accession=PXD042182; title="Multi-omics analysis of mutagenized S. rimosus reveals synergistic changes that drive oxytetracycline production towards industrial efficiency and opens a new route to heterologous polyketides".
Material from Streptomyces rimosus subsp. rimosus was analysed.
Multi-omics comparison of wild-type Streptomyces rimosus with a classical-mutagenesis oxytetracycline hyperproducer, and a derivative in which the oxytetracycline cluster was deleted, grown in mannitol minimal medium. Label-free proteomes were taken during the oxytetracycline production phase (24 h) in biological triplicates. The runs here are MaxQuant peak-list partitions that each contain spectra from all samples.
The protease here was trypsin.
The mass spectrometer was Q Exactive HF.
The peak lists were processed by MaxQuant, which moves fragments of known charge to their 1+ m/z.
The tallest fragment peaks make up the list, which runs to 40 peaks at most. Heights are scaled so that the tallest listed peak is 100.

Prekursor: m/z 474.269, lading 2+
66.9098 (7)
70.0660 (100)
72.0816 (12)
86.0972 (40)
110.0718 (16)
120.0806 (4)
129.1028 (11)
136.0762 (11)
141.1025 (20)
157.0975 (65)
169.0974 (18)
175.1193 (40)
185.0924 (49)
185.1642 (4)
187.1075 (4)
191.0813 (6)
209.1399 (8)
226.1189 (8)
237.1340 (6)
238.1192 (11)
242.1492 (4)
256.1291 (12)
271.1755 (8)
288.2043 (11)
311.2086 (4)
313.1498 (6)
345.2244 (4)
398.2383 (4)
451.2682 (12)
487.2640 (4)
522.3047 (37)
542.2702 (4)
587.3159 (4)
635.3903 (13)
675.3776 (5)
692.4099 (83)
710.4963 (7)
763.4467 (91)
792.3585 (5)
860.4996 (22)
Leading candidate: SPAGLAYLR
Est. probability: 0.99
Other possibilities: n/a
Molecular formula: C43H70N12O12
Share of listed intensity explained: 85%
Backbone bonds with an ion: 8 of 8
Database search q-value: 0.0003
Protein: Cystathionine gamma-synthase (metB3, A0ABY3ZDI7)
Location: 52-60
Order not fixed by the main ion series: none
Labelled peaks: Imm-P at 70.0660, Imm-L/I at 86.0972, Imm-Y at 136.0762, int. PA-CO at 141.1025, a2+ at 157.0975, int. PA at 169.0974, y1+ at 175.1193, b2+ at 185.0924, int. PAG at 226.1189, b3-H2O+ at 238.1192, int. AGL at 242.1492, b3+ at 256.1291, y2-NH3+ at 271.1755, y2+ at 288.2043, b4+ at 313.1498, y3+ at 451.2682, y4+ at 522.3047, y5+ at 635.3903, y6-NH3+ at 675.3776, y6+ at 692.4099, y7+ at 763.4467, y8+ at 860.4996